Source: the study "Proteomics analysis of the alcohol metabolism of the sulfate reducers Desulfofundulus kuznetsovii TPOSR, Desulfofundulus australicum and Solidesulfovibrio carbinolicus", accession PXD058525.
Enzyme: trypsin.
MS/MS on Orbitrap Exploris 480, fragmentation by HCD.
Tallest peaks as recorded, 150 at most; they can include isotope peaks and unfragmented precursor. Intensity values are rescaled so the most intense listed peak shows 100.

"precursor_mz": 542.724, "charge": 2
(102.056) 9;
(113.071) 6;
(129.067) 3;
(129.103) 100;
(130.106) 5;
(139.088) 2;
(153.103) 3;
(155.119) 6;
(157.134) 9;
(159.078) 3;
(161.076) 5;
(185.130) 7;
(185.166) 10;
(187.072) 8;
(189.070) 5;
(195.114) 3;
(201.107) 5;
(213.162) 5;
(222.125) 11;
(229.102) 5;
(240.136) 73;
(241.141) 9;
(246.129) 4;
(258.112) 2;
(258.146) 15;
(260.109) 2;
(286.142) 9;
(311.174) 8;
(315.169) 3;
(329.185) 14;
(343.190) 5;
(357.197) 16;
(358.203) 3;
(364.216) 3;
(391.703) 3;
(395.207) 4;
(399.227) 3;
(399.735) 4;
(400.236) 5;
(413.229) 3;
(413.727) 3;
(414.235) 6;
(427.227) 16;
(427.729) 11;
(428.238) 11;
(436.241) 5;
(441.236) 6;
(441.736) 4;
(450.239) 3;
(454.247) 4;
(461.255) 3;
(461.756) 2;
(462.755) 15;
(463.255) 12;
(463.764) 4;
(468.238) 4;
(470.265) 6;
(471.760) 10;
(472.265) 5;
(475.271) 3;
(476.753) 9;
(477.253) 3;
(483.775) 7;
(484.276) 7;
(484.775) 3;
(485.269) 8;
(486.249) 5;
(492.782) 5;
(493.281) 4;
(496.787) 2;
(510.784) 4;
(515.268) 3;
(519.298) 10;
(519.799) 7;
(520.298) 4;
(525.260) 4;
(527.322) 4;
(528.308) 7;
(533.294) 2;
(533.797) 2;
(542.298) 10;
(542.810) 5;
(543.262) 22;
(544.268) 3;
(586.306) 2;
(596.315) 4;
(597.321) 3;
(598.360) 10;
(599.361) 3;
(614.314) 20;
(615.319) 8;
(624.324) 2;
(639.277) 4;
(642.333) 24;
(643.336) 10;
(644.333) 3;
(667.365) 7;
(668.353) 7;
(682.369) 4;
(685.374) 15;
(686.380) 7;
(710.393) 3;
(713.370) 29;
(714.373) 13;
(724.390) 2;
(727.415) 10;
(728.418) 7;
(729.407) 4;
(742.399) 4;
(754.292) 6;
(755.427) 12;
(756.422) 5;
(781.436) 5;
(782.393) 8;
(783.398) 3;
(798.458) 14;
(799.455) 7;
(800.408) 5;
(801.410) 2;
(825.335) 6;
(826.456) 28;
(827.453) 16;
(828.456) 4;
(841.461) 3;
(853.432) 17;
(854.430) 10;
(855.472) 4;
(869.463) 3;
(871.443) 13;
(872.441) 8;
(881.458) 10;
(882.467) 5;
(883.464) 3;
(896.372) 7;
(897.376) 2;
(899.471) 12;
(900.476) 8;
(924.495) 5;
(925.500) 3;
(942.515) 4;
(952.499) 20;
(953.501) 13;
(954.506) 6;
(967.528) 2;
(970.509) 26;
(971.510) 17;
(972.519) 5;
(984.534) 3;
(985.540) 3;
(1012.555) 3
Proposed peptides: {"GMAADEDGYR": "90%"}
Modified residues: none
Elemental formula: C43H65N13O18S
Monoisotopic mass: 1083.4291 Da
Matched intensity: 4%
From protein: Alanine--tRNA ligase (alaS, A0A4P6HHZ8)
Observed mass: 1083.433 Da
Interpreted peaks:
- 102.06: immonium E
- 896.37: y8
- 754.29: y6
- 825.34: y7
- 189.07: b2
- 161.08: a2
- 395.21: y3
- 639.28: y5
- 260.11: b3
- 897.38: y8 iso1